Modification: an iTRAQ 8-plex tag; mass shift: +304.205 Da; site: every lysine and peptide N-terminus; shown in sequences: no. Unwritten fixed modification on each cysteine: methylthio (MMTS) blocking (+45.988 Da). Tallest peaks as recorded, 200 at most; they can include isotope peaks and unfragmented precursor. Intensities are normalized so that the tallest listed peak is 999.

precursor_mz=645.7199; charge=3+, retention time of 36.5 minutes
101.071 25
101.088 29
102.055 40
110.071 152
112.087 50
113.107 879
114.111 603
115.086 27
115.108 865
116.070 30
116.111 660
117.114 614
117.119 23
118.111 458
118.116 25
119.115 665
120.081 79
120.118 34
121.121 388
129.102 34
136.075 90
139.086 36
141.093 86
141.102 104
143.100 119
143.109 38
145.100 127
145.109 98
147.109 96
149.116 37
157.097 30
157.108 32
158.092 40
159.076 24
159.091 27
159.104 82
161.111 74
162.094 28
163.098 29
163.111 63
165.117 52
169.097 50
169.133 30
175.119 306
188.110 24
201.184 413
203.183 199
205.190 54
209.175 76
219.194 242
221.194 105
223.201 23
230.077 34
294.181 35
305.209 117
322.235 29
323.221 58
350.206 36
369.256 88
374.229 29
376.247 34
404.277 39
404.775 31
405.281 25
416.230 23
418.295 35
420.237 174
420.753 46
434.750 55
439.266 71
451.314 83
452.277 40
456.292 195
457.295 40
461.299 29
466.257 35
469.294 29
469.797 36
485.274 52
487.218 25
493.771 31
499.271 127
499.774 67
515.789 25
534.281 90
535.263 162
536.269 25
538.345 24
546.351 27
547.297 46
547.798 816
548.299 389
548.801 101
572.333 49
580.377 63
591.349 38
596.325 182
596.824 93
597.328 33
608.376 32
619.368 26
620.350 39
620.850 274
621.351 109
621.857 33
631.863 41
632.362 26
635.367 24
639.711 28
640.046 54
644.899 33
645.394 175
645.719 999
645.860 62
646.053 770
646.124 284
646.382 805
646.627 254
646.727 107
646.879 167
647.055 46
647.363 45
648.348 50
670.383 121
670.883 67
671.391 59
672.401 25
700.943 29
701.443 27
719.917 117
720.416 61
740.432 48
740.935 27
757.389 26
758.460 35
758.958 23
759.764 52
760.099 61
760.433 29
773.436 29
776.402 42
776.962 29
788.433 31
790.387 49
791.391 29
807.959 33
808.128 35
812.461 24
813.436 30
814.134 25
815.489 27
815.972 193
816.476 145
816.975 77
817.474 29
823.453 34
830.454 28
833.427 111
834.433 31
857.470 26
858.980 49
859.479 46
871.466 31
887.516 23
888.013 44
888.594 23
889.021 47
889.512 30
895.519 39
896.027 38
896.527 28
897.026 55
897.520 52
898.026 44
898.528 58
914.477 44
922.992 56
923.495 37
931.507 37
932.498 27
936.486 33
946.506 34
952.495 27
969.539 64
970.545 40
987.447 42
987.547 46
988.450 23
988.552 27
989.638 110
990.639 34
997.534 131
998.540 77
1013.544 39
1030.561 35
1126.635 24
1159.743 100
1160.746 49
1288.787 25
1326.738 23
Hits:
* DNIEGITKPAIR (prob. 0.99)
Mods: only the fixed ones | Molecular formula: C71[13C]14H147N23[15N]2O25 | Precursor mass error: -1.6 ppm | Explained intensity: 50% | Organism: Triticum aestivum | Order not shown by the fragments: P9-I11
Explained peaks: imm E at 102.055, imm R-NH3 at 112.087, reporter ion at 113.107, reporter ion at 114.111, reporter ion at 115.108, reporter ion at 116.111, reporter ion at 117.114, reporter ion at 117.119, reporter ion at 118.111, reporter ion at 118.116, reporter ion at 119.115, reporter ion at 120.118, reporter ion at 121.121, y1-H2O at 157.108, y1-NH3 at 158.092, y1 at 175.119, tag ion at 305.209, b1 at 420.237, y4-NH3 at 439.266, y4 at 456.292, y4 M+1 at 457.295, b2 at 534.281, y8²⁺ at 580.377, a3 at 619.368, prec-H2O³⁺ at 639.711, prec-NH3³⁺ at 640.046, prec³⁺ at 645.719, prec³⁺ M+1 at 646.053, prec³⁺ M+2 at 646.382, b3 at 647.363, b8²⁺ at 740.432, b8²⁺ M+1 at 740.935, y11²⁺ at 758.460, y11²⁺ M+1 at 758.958, b4 at 776.402, b10-NH3²⁺ at 815.972, b10-NH3²⁺ M+1 at 816.476, b10-NH3²⁺ M+2 at 816.975, b10-NH3²⁺ M+3 at 817.474, b5 at 833.427, b5 M+1 at 834.433, y5 at 888.594, b6 at 946.506, y6 at 989.638, y6 M+1 at 990.639, y8 at 1159.743, y8 M+1 at 1160.746, y9 at 1288.787

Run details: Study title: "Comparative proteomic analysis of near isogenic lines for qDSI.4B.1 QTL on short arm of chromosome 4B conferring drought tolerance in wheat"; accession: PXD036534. This sample is of Triticum aestivum origin. Experimental condition: strain: near-isogenic line pair qDSI.4B.1-8; material: flag leaf; time: 7 days after anthesis; fraction: 8. The protease used was trypsin. The peptides were measured on Q Exactive HF.